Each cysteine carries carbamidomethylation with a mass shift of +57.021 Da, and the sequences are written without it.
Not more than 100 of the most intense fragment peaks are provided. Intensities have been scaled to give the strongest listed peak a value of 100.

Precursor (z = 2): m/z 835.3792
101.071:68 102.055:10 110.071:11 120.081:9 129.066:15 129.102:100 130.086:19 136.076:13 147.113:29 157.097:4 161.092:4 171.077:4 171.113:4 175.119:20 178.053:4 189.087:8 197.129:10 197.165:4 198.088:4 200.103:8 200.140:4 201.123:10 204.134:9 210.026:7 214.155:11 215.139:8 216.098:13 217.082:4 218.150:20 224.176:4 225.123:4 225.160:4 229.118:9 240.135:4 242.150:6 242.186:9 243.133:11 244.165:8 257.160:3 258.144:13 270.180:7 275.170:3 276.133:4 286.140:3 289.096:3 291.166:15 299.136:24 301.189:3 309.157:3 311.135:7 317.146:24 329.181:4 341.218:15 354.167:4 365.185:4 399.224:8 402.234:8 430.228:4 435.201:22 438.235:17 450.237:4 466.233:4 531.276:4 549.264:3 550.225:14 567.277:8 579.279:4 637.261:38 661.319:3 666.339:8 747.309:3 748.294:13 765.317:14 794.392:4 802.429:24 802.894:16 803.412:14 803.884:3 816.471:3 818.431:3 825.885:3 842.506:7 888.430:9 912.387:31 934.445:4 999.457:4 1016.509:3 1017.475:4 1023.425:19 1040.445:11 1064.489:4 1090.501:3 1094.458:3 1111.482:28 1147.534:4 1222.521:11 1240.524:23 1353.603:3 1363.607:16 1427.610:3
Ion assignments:
129.102 → y1-H2O+
101.071 → imm. Q
637.261 → y5+
912.387 → y7+
147.113 → y1+
1111.482 → y9+
317.146 → b3+
299.136 → b3-H2O+
1240.524 → y10+
435.201 → y3+
130.086 → y1-NH3+
1023.425 → y8-NH3+
765.317 → y6+
550.225 → y4+
748.294 → y6-NH3+
258.144 → y2-NH3+
1222.521 → y10-H2O+
1040.445 → y8+
102.055 → imm. E
120.081 → imm. F
402.234 → a4+
189.087 → b2+
329.181 → internal SQI
171.077 → b2-H2O+
430.228 → b4+
161.092 → a2+
1353.603 → y11+
275.170 → y2+
747.309 → y6-H2O+
257.160 → y2-H2O+
1094.458 → y9-NH3+
Sequence: TSQIEAQFQSDCQK, probability 99%
Mods: only the fixed ones; Chemical formula: C68H108N20O27S; Calculated monoisotopic mass: 1668.7413 Da; Share of listed intensity explained: 53%; Bonds covered: 12 of 13; Protein: Ninein (NIN, Q8N4C6); Protein positions: 811-824; Order not shown by the fragments: T1-S2

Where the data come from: Biological source: Homo sapiens. Conditions of this sample: material: purified centrosomes; extract: centrosome fraction; method: nanoLC-MS/MS, Q Exactive. Peptides were generated by digestion with trypsin. The technique used to fragment the peptides was HCD.